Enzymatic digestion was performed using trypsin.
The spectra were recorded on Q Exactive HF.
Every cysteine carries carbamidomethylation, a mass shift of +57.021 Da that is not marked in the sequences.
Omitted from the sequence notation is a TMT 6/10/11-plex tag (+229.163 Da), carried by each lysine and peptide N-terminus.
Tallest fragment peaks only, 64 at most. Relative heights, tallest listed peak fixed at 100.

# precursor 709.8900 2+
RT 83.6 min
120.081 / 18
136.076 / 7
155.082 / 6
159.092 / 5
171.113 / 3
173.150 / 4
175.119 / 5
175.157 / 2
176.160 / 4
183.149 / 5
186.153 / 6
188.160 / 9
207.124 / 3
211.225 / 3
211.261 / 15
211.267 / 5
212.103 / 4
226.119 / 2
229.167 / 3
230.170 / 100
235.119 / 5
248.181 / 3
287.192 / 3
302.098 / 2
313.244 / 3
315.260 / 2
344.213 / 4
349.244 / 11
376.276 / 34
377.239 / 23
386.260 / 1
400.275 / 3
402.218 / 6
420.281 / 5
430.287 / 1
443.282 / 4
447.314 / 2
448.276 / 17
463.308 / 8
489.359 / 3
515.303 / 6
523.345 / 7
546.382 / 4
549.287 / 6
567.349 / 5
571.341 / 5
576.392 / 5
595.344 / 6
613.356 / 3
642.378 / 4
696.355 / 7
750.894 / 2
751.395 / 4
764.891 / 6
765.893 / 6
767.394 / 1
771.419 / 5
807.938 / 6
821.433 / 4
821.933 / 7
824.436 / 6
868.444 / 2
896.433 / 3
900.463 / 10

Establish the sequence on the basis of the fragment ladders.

The precursor has m/z 709.8900 and charge 2+, which gives a neutral mass of 1417.765 Da.

y ions read from the C-terminal end; the starting point is water plus a proton (19.018):
y1 376.276: +357.258 = K(+229.16)
y2 523.345: +147.069 = F
y ion 824.436: +301.091 = possibly D + W
Beyond the last y ion, up to the whole peptide (MH+): 594.34 = an unread stretch

Reading from the N-terminal end, the b series starts at a proton (1.007):
b1 377.239: +376.232 = F with the terminal +229.16
b2 448.276: +71.037 = A
b3 595.344: +147.068 = F
b5 767.394: +172.050 = possibly D + G
b6 896.433: +129.039 = E
Spacing between the final b ion and MH+ minus water: 504.33 = possibly F + K(+229.16)

The steps fix FAF<172.050>EFK, where a mass stands for residues that they leave open.

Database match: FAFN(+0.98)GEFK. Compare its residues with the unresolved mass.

172.050 Da is N(+0.98)G, whose residues add up to 172.048.
The whole peptide comes to 1417.765 Da, against 1417.765 measured.

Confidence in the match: 90%
Annotated peaks:
immonium F	120.081
tag ion	230.170
internal-N(+0.98)GE	302.098
a1	349.244
y1	376.276
b1	377.239
a2	420.281
b2	448.276
y2	523.345
a3	567.349
b3	595.344
b5	767.394
y5	824.436
a6	868.444
b6	896.433